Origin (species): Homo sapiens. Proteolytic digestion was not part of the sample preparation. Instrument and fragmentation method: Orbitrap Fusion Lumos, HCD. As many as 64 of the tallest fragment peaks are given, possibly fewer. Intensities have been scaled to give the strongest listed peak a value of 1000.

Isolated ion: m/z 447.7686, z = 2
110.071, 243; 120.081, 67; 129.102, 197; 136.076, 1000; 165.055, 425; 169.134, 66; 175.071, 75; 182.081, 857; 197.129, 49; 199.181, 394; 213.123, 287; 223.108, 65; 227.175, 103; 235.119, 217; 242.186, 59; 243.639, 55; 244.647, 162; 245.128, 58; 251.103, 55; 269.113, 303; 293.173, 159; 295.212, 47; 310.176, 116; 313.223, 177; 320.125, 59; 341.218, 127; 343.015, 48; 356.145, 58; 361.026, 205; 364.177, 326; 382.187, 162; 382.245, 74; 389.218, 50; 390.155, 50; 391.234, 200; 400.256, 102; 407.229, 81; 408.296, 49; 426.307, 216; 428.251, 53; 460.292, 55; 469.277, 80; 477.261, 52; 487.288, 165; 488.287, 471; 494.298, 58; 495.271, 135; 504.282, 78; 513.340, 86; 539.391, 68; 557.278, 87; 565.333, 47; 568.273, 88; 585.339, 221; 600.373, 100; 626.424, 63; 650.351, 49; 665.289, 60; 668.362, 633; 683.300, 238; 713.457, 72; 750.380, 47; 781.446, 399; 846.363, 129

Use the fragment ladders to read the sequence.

With a charge of 2+, the precursor at m/z 447.7686 amounts to 893.523 Da as a neutral molecule.

Here is the y series, read from the C-terminus and starting from water plus a proton (19.018):
y1 182.081: +163.063 = Y
y2 269.113: +87.032 = S
y3 356.145: +87.032 = S
y 668.362: +312.217 = possibly R + R
y 781.446: +113.084 = L/I
Spacing between the final y ion and MH+: 113.08 = L/I

b series, read from the N-terminus, starting from a proton (1.007):
b2 227.175: +226.168 = possibly L/I + L/I
b4 426.307: +199.132 = tentatively A + K, order unknown
b5 539.391: +113.084 = L/I
b6 626.424: +87.033 = S
b7 713.457: +87.033 = S
MH+ - H2O - last b ion: 163.06 = Y

Sequence with mass gaps: LL[gap 199.132]LSSY. Read L as L or I.

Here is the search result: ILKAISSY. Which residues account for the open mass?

199.132: KA, 199.132 by calculation
Calculated mass 893.522 Da; observed 893.523 Da.

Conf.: 0.98
Annotation: imm(Y) (136.076), internal-SS (175.071), y1 (182.081), a2 (199.181), b2 (227.175), internal-LK (242.186), y2-H2O (251.103), y2 (269.113), internal-LKA (313.223), y3 (356.145), internal-KAIS (400.256), b4-H2O (408.296), b4 (426.307), b5 (539.391), b6 (626.424), y6-H2O (650.351), y6 (668.362), b7 (713.457), y7 (781.446)